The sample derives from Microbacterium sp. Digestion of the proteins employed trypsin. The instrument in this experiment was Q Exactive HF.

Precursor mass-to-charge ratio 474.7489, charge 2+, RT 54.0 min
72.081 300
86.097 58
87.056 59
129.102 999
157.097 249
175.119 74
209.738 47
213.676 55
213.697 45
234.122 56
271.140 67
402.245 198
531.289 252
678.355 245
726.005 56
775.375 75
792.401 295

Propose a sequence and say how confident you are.
GVNFENLR
Match probability: 99%

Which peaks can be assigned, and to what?
- 175.119: y1
- 402.245: y3
- 531.289: y4
- 678.355: y5
- 792.401: y6
- 157.097: b2
- 271.140: b3
- 775.375: y6-NH3
- 129.102: a2
- 72.081: immonium V
- 86.097: immonium L/I
- 87.056: immonium N

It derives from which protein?
Imidazole glycerol phosphate synthase subunit HisF (hisF, A0ACD4BB62, Microbacterium maritypicum), residues 21 to 28.